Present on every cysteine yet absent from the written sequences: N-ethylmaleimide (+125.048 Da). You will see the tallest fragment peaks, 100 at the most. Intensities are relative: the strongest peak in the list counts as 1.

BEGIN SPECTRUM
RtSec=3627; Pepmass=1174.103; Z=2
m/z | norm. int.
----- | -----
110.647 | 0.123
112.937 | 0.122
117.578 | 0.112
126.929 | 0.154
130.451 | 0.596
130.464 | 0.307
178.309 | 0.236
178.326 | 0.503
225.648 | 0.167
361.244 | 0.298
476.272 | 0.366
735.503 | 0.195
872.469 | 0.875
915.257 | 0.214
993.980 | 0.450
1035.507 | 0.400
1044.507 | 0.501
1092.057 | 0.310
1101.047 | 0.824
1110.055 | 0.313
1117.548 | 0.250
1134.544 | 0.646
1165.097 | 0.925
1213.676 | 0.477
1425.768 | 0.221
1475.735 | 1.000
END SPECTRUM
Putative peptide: LWNSQHRPDLVEPALDDTLK
ID confidence: high, 90%
Other candidates: none in contention
Calculated mass: 2346.1968 Da
Matched intensity: 71%
Backbone bonds with an ion: 8 of 19
Neutral mass: 2346.191 Da
Order not shown by the fragments: W2-R7, P8-D9, L10-E12, P13-D16
Peak identities:
m/z 361.24: y3
m/z 476.27: y4
m/z 872.47: y8
m/z 1213.68: y11
m/z 1425.77: y13
m/z 1117.55: y19(2+)
m/z 1134.54: b9
m/z 1475.74: b12
m/z 993.98: b17(2+)
m/z 1044.51: b18(2+)
m/z 1101.05: b19(2+)
m/z 1035.51: b18-H2O(2+)
m/z 1092.06: b19-H2O(2+)
m/z 1165.10: precursor-H2O(2+)

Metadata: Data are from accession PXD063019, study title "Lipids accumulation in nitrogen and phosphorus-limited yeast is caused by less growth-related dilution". Organisms in this study: Yarrowia lipolytica and Rhodotorula toruloides. Sample conditions: strain: IFO0880; material: cells; method: label-free data-dependent acquisition, Orbitrap Fusion Lumos. Enzymatic digestion was performed using trypsin. Tandem mass spectra were obtained by HCD.